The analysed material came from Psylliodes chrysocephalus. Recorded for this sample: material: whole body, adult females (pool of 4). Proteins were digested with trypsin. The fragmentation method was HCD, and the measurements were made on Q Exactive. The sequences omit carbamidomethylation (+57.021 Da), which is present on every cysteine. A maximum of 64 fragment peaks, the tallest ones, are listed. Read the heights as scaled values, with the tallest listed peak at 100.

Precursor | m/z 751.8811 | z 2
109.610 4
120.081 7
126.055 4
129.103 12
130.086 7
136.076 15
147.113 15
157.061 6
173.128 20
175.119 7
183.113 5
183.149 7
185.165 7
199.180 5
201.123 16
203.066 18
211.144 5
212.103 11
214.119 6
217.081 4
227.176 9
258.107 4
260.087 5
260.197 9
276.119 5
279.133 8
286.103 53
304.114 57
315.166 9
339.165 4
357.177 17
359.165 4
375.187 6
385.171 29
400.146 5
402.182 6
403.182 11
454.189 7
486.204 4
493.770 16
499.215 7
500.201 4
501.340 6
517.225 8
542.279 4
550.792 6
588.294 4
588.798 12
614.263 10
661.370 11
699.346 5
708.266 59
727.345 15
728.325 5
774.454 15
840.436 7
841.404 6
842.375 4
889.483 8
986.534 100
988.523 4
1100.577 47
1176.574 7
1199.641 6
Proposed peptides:
1. SDTVNPDLCQIIK - confident
Molecular formula: C63H107N17O23S
Calculated mass: 1501.7446 Da
Precursor mass error: +2.0 ppm
Bonds covered: 10 of 12
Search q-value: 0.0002
Source protein: Moesin/ezrin/radixin homolog 1 (PSYICH_LOCUS12471, A0A9P0D1A4)
Precursor neutral mass: 1501.748 Da
Order not shown by the fragments: S1-D2, Q10-I11
Interpreted peaks: 129.10 y1-H2O, 130.09 y1-NH3, 147.11 y1, 173.13 TV-CO internal, 183.11 TV-H2O internal, 199.18 II-CO internal, 201.12 TV internal, 203.07 b2, 212.10 NP internal, 214.12 VN internal, 217.08 DT internal, 227.18 II internal, 260.20 y2, 276.12 a3, 286.10 b3-H2O, 304.11 b3, 315.17 TVN internal, 375.19 a4, 385.17 b4-H2O, 402.18 LCQ internal, 403.18 b4, 486.20 PDLC internal, 493.77 y8(2+), 499.22 b5-H2O, 500.20 b5-NH3, 501.34 y4, 517.23 b5, 542.28 y9-NH3(2+), 550.79 y9(2+), 614.26 PDLCQ internal, 661.37 y5, 727.35 PDLCQI internal, 774.45 y6, 889.48 y7, 986.53 y8, 1100.58 y9, 1199.64 y10